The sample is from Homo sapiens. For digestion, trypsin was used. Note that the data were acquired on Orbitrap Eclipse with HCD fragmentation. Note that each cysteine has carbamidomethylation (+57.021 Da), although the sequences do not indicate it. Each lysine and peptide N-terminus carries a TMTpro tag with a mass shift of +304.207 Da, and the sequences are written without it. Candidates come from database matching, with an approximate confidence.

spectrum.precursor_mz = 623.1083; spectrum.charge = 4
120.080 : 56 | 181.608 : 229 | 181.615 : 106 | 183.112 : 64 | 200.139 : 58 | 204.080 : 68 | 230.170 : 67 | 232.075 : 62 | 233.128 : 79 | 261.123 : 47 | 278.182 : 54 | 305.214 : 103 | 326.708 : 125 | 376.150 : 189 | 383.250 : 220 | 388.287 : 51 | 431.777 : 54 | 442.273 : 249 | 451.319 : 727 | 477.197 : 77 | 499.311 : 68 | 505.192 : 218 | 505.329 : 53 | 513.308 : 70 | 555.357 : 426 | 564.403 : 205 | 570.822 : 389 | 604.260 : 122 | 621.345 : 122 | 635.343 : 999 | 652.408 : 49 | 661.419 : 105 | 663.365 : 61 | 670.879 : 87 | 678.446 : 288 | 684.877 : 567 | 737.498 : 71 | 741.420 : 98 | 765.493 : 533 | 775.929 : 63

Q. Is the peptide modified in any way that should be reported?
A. No modification to report.

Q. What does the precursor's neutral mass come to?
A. Evaluating 4 × (m/z − 1.00728) gives 2488.404 Da.

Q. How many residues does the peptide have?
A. 16 amino acid residues.

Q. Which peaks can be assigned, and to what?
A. y1 at 451.319; y2 at 564.403; y3 at 678.446; b1 at 442.273; b2 at 555.357; b2 2+ at 278.182; b3 at 652.408; b3 2+ at 326.708; b4 at 765.493; b4 2+ at 383.250; b5 2+ at 431.777; b6 2+ at 513.308; b7 2+ at 570.822; b8 2+ at 635.343; b9 2+ at 684.877; b10 2+ at 741.420; y3-NH3 at 661.419; a4 at 737.498; CA-CO internal at 204.080; CA internal at 232.075; PY-CO internal at 233.128; PY internal at 261.123; PYD internal at 376.150; PYDE internal at 505.192; PYDEV internal at 604.260; intact tag at 305.214

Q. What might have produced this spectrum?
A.
1. HLPLPYDEVICAVNLK, 0.99

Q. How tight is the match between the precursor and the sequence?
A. Theoretical m/z 623.1075; mass error +1.3 ppm.

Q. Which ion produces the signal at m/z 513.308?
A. The peak at m/z 513.308 is b6 2+: the first 6 residues (HLPLPY), charge 2+.

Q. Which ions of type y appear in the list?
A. y1, y2 and y3.